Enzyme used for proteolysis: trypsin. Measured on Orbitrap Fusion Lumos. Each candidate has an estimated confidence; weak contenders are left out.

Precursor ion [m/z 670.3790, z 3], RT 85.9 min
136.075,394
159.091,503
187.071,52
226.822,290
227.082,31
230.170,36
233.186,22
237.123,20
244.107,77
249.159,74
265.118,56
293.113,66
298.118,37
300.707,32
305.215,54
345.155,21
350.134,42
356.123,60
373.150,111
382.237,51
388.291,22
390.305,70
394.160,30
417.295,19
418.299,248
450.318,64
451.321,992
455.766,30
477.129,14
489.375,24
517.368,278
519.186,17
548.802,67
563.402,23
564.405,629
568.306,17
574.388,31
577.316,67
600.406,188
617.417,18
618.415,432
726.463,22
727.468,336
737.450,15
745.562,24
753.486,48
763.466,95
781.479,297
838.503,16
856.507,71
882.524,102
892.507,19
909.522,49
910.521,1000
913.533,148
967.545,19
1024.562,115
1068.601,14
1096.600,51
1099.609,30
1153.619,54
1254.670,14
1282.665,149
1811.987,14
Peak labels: b5 = 910.521; y1 = 451.321; y2 = 564.405; immonium W = 159.091; b3 = 618.415; immonium Y = 136.075; y3 = 727.468; b4 = 781.479; b2 = 517.368; b1 = 418.299; b3-H2O = 600.406; b8 = 1282.665; y5 = 913.533; int(EWG) = 373.150; a5 = 882.524; b4-H2O = 763.466; int(WG) = 244.107; y4 = 856.507; a1 = 390.305; int(YE) = 293.113; int(TY) = 265.118; cleaved tag = 305.215; b7 = 1153.619; int(GE) = 187.071; b6 = 1096.600; a4 = 753.486; int(GEY) = 350.134; y6 = 1099.609; int(TYE) = 394.160; a2 = 489.375; int(TY-CO) = 237.123; b5-H2O = 892.507; y4-H2O = 838.503; a6 = 1068.601; a8 = 1254.670
Interpretation: [TMTpro]-IVTYEWGEYLK[TMTpro]
How sure: almost certain
Modified residues: a TMTpro tag on the N-terminus and a TMTpro tag on K11
Calculated mass: 2008.1167 Da
Cleavages seen: 10 of 10
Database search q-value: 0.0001
Neutral mass: 2008.115 Da